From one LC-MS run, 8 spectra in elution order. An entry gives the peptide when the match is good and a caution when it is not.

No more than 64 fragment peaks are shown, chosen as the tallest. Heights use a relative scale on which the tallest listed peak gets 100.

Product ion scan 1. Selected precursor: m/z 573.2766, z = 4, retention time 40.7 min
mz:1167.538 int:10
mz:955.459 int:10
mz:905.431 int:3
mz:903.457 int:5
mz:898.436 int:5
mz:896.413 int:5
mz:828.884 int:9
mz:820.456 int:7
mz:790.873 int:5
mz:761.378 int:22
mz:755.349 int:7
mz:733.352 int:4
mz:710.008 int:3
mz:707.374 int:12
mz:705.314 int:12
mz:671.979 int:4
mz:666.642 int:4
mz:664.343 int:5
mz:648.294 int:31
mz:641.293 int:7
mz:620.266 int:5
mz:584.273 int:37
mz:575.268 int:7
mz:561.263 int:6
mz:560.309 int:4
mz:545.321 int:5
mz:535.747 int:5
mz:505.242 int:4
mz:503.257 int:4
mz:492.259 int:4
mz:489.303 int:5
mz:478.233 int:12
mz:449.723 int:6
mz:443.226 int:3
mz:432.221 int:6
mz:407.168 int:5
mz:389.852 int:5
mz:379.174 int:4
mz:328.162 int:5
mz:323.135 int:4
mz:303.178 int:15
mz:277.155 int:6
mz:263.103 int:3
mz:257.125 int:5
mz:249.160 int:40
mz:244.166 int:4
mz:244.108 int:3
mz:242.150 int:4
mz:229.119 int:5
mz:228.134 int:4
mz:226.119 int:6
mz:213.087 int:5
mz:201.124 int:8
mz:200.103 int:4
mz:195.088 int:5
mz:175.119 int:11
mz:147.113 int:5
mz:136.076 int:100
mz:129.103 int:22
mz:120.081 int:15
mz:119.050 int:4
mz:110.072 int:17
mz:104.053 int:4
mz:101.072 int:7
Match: YLN(+0.98)NKFDLNPDGHLSEEQR
Confidence: 0.45
Other candidates: YLNN(+0.98)KFDLNPDGHLSEEQR - 0.40
Same sequence; the site is what is uncertain.
Peak assignments under the best match:
136.076: imm. Y
249.160: a2+
584.273: y10++
648.294: y5+
761.378: y6+
110.072: imm. H
303.178: y2+
120.081: imm. F
478.233: y8++
175.119: y1+
955.459: y8+
1167.538: y10+
828.884: y14++
201.124: internal-LS
641.293: y11++
575.268: y10-H2O++
101.072: imm. Q
755.349: y13++
277.155: b2+
561.263: y4+
432.221: y3+
449.723: y7++
195.088: internal-GH
229.119: internal-LN(+0.98)
535.747: y9++
896.413: b7+
213.087: internal-PD
389.852: y10+++
407.168: internal-PDGH
898.436: y7+
671.979: y17+++
228.134: internal-LN
505.242: internal-N(+0.98)NKF
263.103: internal-FD

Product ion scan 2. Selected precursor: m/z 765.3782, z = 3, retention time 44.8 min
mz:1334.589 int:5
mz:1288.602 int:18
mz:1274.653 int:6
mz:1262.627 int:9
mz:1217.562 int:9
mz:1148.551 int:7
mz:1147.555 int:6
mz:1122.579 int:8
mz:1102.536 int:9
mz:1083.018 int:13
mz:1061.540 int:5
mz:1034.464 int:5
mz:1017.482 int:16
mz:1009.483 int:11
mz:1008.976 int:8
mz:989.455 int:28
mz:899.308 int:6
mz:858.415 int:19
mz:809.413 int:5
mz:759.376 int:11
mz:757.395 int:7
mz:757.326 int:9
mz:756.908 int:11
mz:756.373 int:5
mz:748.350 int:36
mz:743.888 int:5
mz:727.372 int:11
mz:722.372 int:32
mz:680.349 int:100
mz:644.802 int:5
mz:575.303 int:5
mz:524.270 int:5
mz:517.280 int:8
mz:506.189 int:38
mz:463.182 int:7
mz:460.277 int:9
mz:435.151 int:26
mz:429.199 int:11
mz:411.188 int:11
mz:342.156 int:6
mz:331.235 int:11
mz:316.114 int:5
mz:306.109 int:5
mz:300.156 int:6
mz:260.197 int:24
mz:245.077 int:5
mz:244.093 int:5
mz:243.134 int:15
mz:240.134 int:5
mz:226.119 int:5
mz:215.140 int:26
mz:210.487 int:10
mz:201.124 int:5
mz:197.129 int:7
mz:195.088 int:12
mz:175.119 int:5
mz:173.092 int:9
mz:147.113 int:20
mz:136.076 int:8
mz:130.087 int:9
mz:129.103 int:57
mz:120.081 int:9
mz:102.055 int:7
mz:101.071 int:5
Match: KFEEELEELKNQQEEEIK isolated at M+2
Confidence: 0.65
Other candidates: KFEEELEELKN(+0.98)QQEEEIK isolated at M+1 - 0.15
The extra dalton could be deamidation or an isotope peak.
Peak assignments under the best match:
129.103: y1-H2O+
260.197: y2+
147.113: y1+
1017.482: y8+
759.376: b12++
1009.483: y16++ M+1
130.087: y1-NH3+
120.081: imm. F
1008.976: y16++
102.055: imm. E
1148.551: b9+ M+1
1147.555: b9+
1034.464: b8+
101.071: imm. Q

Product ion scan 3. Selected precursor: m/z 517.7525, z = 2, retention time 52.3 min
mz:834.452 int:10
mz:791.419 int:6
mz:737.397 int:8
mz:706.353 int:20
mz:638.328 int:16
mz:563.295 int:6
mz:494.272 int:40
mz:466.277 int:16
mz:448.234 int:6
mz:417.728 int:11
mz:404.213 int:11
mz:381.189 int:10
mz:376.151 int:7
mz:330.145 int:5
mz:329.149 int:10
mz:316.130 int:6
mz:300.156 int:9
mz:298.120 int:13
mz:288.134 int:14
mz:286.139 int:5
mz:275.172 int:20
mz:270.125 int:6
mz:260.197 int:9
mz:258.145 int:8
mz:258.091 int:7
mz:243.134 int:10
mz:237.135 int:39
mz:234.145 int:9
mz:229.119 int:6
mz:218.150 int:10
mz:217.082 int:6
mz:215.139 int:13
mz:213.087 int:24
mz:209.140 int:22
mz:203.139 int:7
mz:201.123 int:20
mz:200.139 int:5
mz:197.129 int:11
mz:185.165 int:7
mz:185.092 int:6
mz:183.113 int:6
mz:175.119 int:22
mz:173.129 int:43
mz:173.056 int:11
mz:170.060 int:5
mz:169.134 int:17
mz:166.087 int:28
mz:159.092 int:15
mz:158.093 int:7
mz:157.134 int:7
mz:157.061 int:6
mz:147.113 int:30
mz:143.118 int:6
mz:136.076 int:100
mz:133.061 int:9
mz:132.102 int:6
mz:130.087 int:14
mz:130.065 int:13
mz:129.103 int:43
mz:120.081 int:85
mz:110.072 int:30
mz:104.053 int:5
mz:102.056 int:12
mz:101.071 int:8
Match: HVSGIPDYF
Confidence: 0.98
Modifications: none | Formula: C49H67N11O14 | Calculated monoisotopic mass: 1033.4869 Da | Cleavages seen: 5 of 8 | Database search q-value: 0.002
Peak assignments:
136.076: imm. Y
120.081: imm. F
494.272: b5+
237.135: b2+
110.072: imm. H
166.087: y1+
209.140: a2+
706.353: b7+
466.277: a5+
381.189: b4+
329.149: y2+
258.145: internal-SGI
376.151: internal-PDY

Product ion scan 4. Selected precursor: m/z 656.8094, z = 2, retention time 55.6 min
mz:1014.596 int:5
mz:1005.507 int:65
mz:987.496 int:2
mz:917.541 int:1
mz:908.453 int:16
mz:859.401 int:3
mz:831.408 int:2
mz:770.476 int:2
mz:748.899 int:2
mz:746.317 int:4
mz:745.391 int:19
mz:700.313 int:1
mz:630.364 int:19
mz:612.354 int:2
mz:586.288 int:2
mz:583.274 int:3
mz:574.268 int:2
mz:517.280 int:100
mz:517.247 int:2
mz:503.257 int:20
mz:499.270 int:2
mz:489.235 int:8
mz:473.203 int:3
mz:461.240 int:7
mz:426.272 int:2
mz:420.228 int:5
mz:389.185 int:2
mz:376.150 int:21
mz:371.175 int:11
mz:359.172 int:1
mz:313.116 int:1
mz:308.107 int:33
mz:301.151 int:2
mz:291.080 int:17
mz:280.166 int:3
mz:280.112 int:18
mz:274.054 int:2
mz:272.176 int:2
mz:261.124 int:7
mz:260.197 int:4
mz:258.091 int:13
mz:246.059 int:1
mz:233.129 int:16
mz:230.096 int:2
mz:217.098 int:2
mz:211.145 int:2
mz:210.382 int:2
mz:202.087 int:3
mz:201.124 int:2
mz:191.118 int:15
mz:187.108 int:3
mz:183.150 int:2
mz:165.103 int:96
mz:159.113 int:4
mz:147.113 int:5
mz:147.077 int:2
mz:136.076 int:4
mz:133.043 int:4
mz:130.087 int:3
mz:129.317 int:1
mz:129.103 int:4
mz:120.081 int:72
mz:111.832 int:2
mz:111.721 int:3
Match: FC(+57.02)PYDIPC(+57.02)LK
Confidence: 0.99
Modifications: carbamidomethylation on C2 and carbamidomethylation on C8 | Formula: C60H89N13O16S2 | Calculated monoisotopic mass: 1311.5992 Da | Cleavages seen: 9 of 9 | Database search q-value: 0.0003
Peak assignments:
517.280: y4+
120.081: imm. F
1005.507: y8+
308.107: b2+
376.150: internal-PYD
503.257: y8++
630.364: y5+
745.391: y6+
280.112: a2+
908.453: y7+
233.129: internal-PY-CO
258.091: internal-C(+57.02)P
371.175: internal-IPC(+57.02)
489.235: internal-PYDI
261.124: internal-PY
147.113: y1+
420.228: y3+
133.043: imm. C(cam)
746.317: internal-PYDIPC(+57.02)
260.197: y2+
136.076: imm. Y
129.103: y1-H2O+
583.274: y9++
130.087: y1-NH3+
499.270: y4-H2O+
586.288: internal-PYDIP
230.096: internal-C(+57.02)P-CO
574.268: y9-H2O++
183.150: internal-IP-CO
987.496: y8-H2O+
211.145: internal-IP

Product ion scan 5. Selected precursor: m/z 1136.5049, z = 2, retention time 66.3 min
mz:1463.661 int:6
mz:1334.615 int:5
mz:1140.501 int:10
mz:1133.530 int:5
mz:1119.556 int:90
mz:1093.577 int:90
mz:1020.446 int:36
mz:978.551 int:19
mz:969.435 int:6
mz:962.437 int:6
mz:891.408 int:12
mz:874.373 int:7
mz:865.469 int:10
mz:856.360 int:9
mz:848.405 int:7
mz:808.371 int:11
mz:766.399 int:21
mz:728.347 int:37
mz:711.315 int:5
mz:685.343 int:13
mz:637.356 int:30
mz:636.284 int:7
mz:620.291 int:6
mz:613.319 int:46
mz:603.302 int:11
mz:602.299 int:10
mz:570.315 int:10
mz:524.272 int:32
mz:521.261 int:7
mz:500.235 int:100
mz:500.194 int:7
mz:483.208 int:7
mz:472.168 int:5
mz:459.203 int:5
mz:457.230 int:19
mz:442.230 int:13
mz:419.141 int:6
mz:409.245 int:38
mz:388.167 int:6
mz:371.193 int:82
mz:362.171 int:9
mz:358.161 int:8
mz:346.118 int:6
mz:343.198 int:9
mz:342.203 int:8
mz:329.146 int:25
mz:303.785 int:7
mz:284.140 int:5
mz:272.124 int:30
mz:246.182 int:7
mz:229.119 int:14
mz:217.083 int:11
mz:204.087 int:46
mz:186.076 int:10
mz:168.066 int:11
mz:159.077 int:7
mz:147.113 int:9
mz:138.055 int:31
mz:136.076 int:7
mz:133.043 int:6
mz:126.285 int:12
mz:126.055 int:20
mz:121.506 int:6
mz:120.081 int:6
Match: VFDMDSLENSLPDTADGSTEK isolated at M+1
Confidence: 0.90
Modifications: none | Formula: C94H147N23O40S | Calculated monoisotopic mass: 2269.9896 Da | Cleavages seen: 8 of 20 | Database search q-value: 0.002
Peak assignments:
1020.446: y10+
808.371: y8+
147.113: y1+
362.171: b3+
636.284: y6+
521.261: y5+
1463.661: b13+
120.081: imm. F
1334.615: y13+
1133.530: y11+

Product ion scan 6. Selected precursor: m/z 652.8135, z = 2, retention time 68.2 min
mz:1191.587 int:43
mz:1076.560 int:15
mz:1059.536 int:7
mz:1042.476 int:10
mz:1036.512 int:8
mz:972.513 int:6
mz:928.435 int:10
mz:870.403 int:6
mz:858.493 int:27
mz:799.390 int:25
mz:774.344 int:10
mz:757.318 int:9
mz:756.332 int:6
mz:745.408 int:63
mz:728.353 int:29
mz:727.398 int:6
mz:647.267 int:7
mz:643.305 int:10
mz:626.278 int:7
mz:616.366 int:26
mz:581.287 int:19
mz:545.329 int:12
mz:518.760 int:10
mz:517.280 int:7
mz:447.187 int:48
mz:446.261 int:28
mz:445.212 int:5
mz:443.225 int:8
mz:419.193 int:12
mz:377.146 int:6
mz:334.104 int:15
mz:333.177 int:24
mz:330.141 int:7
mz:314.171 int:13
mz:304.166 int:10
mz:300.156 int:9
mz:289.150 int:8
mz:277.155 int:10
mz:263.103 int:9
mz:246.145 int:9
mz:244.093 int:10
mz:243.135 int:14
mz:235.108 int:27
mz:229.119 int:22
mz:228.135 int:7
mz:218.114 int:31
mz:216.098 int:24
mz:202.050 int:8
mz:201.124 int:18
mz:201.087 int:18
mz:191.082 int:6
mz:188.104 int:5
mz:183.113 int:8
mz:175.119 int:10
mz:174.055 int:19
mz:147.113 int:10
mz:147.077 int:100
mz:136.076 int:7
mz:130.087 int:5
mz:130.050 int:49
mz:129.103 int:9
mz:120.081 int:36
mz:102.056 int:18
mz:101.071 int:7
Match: NTNLEAMLEAAQ
Confidence: 0.99
Modifications: none | Formula: C53H89N15O21S | Calculated monoisotopic mass: 1303.6078 Da | Cleavages seen: 8 of 11 | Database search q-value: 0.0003
Peak assignments:
147.077: y1+
130.050: y1-NH3+
218.114: y2+
216.098: b2+
102.056: imm. E
201.087: y2-NH3+
314.171: internal-LEA
643.305: b6+
774.344: b7+
757.318: b7-NH3+
443.225: b4+
289.150: y3+
626.278: b6-NH3+
330.141: b3+
101.071: imm. Q
870.403: b8-NH3+
756.332: b7-H2O+
188.104: a2+
445.212: internal-LEAM

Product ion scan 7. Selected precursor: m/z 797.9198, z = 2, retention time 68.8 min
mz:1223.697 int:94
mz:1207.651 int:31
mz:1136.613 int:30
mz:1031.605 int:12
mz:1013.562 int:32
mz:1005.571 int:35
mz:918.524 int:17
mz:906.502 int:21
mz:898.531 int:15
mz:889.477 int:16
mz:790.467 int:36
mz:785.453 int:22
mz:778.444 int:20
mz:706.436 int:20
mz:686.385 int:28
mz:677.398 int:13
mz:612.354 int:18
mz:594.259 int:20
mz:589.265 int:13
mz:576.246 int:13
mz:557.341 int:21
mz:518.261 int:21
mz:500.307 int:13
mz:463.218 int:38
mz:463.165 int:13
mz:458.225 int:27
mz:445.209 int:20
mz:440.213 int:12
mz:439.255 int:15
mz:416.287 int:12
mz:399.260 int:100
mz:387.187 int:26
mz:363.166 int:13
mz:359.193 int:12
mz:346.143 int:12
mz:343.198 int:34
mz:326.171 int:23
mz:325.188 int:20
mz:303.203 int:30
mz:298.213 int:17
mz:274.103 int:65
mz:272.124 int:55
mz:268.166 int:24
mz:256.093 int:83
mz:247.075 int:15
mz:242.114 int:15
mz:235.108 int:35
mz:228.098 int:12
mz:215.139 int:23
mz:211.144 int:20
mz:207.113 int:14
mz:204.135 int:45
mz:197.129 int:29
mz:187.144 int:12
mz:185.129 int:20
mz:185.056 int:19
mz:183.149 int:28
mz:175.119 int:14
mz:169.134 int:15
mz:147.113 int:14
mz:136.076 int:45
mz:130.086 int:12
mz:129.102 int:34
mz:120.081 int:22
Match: DSALAMVQTNFIVGK isolated at M+1
Confidence: 0.99
Modifications: none | Formula: C70H116N18O22S | Calculated monoisotopic mass: 1592.8232 Da | Cleavages seen: 11 of 14 | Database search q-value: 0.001
Peak assignments:
399.260: y4-NH3+
256.093: b3-H2O+
274.103: b3+
204.135: y2+
1005.571: y9+
129.102: y1-H2O+
343.198: internal-SALA
1207.651: y11+
303.203: y3+
1136.613: y10+
458.225: b5+
387.187: b4+
120.081: imm. F
906.502: y8+
778.444: y7+
185.056: b2-H2O+
889.477: y8-NH3+
147.113: y1+
677.398: y6+
589.265: b6+
363.166: internal-TNF
130.086: y1-NH3+
359.193: a4+
440.213: b5-H2O+
416.287: y4+

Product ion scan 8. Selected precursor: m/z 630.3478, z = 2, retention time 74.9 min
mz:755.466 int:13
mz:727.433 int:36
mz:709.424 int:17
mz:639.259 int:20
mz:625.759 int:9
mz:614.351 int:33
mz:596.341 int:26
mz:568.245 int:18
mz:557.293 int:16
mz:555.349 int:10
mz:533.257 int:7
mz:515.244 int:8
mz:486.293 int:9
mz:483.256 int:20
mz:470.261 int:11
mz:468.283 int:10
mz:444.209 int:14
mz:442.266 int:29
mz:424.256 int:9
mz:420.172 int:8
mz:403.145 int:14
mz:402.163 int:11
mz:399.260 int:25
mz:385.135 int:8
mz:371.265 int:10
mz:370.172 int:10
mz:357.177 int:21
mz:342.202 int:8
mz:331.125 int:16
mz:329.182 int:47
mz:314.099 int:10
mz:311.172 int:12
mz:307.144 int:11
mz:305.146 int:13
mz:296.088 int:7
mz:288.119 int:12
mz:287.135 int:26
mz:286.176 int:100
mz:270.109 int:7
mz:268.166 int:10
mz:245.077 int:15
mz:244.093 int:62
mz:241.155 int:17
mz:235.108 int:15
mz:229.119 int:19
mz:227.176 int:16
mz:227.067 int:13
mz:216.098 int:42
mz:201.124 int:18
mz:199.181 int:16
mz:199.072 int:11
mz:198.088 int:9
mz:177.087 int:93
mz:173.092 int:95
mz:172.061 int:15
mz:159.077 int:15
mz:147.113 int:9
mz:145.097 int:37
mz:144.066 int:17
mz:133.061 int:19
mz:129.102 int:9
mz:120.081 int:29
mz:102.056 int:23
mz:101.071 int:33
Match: TALLSQILDQSA
Confidence: 0.99
Modifications: none | Formula: C54H94N14O20 | Calculated monoisotopic mass: 1258.6769 Da | Cleavages seen: 9 of 11 | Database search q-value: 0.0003
Peak assignments:
286.176: b3+
173.092: b2+
177.087: y2+
244.093: internal-DQ
329.182: internal-LSQ
216.098: internal-SQ
145.097: a2+
727.433: b7+
101.071: imm. Q
614.351: b6+
442.266: internal-LLSQ
596.341: b6-H2O+
287.135: y3-H2O+
399.260: b4+
357.177: internal-LDQ
229.119: internal-LD
201.124: internal-LS
709.424: b7-H2O+
199.181: internal-LL-CO
227.176: internal-LL
331.125: internal-DQS
159.077: y2-H2O+
403.145: y4-NH3+
444.209: internal-LDQS
305.146: y3+
311.172: internal-LSQ-H2O
288.119: y3-NH3+
402.163: y4-H2O+
470.261: internal-QILD
468.283: b5-H2O+
268.166: b3-H2O+
371.265: a4+
198.088: internal-SQ-H2O
486.293: b5+
342.202: internal-ILD
420.172: y4+
515.244: y5-H2O+
533.257: y5+

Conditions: Biological source: Actinia fragacea. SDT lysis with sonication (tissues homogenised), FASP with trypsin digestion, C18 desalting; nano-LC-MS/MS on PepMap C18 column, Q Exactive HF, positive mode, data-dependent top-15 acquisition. The sample: extract: SDT buffer protein extract, trypsin digest. Digestion of the proteins employed trypsin. Acquired on Q Exactive HF with HCD.